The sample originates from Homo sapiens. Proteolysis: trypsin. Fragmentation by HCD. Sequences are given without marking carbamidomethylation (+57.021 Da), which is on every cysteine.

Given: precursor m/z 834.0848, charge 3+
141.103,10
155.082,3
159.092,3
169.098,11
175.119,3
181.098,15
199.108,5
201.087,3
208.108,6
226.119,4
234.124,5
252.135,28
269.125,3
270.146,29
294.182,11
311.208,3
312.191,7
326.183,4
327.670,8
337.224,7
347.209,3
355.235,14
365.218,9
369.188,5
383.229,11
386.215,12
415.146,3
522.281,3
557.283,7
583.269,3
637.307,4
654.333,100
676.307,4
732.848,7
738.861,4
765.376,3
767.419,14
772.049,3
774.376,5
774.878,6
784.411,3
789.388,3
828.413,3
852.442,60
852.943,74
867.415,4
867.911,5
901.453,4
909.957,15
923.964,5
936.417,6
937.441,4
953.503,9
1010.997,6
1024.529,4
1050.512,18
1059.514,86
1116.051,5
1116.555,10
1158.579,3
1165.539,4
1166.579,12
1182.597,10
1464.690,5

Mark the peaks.
* 175.119 = y1+ +R
* 386.215 = y4+ +PGG
* 557.283 = y6+ +GN
* 654.333 = y7+ +P
* 327.670 = y7++
* 767.419 = y8+ +L
* 953.503 = y9+ +W
* 1024.529 = y10+ +A
* 1182.597 = y12+ +GT
* 852.442 = y16++
* 909.957 = y17++ +N(deam)
* 1010.997 = y19++ +SD
* 1059.514 = y20++ +P
* 1116.051 = y21++ +L
* 1166.579 = y22++ +T
* 169.098 = b2+ +AP
* 270.146 = b3+ +T
* 383.229 = b4+ +L
* 738.861 = b14++
* 774.376 = b15++ +A
* 867.415 = b16++ +W
* 923.964 = b17++ +L
* 369.188 = y4-NH3+
* 637.307 = y7-NH3+
* 901.453 = y17-NH3++
* 1050.512 = y20-H2O++
* 252.135 = b3-H2O+
* 365.218 = b4-H2O+
* 765.376 = b15-H2O++
* 141.103 = a2+
* 355.235 = a4+
* 828.413 = parent-NH3+++
* 155.082 = internal-PG
* 181.098 = internal-PT-H2O
* 199.108 = internal-PT
* 269.125 = internal-PGN
* 294.182 = internal-PTL-H2O
* 312.191 = internal-PTL
* 415.146 = internal-PSDN(deam)
* 522.281 = internal-HRVE
* 159.092 = immonium W
* 774.878 = b15++ isotope
* 852.943 = y16++ isotope
* 867.911 = b16++ isotope
* 1116.555 = y21++ isotope

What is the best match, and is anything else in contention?
1. APTLPSDN(deam)HRVEGTAWLPGNPGGR (prob. 0.99)